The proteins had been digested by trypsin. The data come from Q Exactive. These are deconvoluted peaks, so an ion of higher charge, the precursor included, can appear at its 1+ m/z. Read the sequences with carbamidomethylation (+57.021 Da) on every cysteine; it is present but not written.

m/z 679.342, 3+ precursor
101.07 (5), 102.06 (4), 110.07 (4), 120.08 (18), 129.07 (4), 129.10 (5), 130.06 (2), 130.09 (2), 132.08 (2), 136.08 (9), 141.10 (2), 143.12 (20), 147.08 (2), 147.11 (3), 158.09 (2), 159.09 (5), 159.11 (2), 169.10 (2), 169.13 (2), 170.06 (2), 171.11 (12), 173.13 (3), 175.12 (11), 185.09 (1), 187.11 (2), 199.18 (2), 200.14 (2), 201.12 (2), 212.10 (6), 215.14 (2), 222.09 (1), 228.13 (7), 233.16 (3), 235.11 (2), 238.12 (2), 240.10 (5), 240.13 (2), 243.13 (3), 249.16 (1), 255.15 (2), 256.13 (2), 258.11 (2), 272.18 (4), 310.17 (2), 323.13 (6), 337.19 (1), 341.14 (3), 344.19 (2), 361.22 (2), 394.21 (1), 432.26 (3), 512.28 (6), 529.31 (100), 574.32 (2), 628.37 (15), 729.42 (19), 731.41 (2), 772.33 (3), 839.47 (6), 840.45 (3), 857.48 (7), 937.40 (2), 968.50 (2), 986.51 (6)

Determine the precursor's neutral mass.
2035.004 Da, i.e. (m/z − 1.00728) × 3.

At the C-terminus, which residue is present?
That is arginine (R).

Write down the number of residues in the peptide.
Its length is 20 residues.

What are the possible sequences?
AVGADSMASFIEQTVPASVR, confident, 99%

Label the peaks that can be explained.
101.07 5 imm Q
102.06 4 imm E
110.07 4 none
120.08 18 imm F
129.07 4 int. GA
129.10 5 none
130.06 2 none
130.09 2 none
132.08 2 none
136.08 9 none
141.10 2 int. PA-CO
143.12 20 a2
147.08 2 none
147.11 3 none
158.09 2 y1-NH3
159.09 5 none
159.11 2 int. SV-CO
169.10 2 int. PA
169.13 2 none
170.06 2 none
171.11 12 b2
173.13 3 int. TV-CO
175.12 11 y1
185.09 1 none
187.11 2 int. SV
199.18 2 none
200.14 2 a3
201.12 2 int. TV
212.10 6 none
215.14 2 int. IE-CO
222.09 1 none
228.13 7 b3
233.16 3 none
235.11 2 int. SF
238.12 2 int. PAS-H2O
240.10 5 int. EQ-H2O
240.13 2 none
243.13 3 int. IE
249.16 1 none
255.15 2 none
256.13 2 int. PAS
258.11 2 int. EQ
272.18 4 none
310.17 2 none
323.13 6 none
337.19 1 none
341.14 3 none
344.19 2 y3-NH3
361.22 2 y3
394.21 1 none
432.26 3 y4
512.28 6 y5-NH3
529.31 100 y5
574.32 2 none
628.37 15 y6
729.42 19 y7
731.41 2 none
772.33 3 b9-H2O
839.47 6 y8-H2O
840.45 3 y8-NH3
857.48 7 y8
937.40 2 b10
968.50 2 none
986.51 6 none

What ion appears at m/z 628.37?
The ion observed at m/z 628.37 is y6. It represents the last 6 residues (VPASVR), charge 1+.